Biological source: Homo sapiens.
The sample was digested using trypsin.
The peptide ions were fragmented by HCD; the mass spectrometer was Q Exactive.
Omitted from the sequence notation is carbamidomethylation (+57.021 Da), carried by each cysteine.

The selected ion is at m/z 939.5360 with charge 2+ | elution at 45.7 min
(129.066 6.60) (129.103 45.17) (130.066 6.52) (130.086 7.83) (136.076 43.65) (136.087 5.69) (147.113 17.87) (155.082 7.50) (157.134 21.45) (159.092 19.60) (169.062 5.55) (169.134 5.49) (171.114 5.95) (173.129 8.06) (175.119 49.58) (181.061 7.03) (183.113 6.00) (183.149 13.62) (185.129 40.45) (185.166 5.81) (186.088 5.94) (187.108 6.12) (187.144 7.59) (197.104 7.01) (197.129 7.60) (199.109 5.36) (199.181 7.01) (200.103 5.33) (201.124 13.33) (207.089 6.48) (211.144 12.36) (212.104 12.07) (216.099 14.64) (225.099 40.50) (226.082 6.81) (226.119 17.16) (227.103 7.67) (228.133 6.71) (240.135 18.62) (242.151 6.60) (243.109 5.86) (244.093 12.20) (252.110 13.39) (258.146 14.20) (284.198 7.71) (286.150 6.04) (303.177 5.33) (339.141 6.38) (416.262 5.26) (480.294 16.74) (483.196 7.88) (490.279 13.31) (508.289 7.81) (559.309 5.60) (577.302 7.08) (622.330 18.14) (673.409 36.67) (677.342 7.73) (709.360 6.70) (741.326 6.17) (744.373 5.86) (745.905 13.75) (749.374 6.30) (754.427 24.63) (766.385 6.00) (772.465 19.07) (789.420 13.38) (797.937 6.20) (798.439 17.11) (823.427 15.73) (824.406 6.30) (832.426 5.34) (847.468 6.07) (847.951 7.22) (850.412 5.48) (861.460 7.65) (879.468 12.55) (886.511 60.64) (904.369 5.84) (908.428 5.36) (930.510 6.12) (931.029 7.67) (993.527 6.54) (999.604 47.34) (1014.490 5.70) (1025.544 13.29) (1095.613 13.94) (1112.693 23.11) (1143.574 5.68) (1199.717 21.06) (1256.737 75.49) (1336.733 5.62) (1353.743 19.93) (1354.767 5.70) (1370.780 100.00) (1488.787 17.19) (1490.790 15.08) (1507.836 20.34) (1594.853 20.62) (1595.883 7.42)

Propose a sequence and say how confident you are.
ALVSHNGSLINVGSLLQR
Posterior probability: 0.99

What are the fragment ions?
1370.78 [y13] | 1256.74 [y12] | 886.51 [y8] | 175.12 [y1] | 999.60 [y9] | 225.10 [int SH] | 185.13 [b2] | 673.41 [y6] | 754.43 [y14^2] | 1112.69 [y10] | 157.13 [a2] | 1199.72 [y11] | 1594.85 [y15] | 1507.84 [y14] | 1353.74 [y13-17] | 772.47 [y7] | 240.14 [int GSL-18] | 622.33 [b6] | 480.29 [a5] | 1490.79 [y14-17] | 258.15 [int GSL] | 745.91 [y14-17^2] | 252.11 [int HN] | 789.42 [y15-17^2] | 201.12 [int SL] | 490.28 [b5-18] | 879.47 [b9] | 173.13 [int SL-28] | 508.29 [b5] | 284.20 [b3] | 931.03 [prec-17^2] | 861.46 [b9-18] | 197.10 [int SH-28] | 228.13 [int IN] | 242.15 [int LQ] | 207.09 [int SH-18] | 339.14 [int SHN] | 797.94 [y15^2] | 187.11 [int VS] | 847.47 [y16^2] | 286.15 [y2-17] | 183.11 [int SL-18] | 766.39 [b8] | 303.18 [y2] | 416.26 [y3]

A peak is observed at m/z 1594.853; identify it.
At m/z 1594.853 the ion is y15, which denotes the last 15 residues (SHNGSLINVGSLLQR), charge 1+.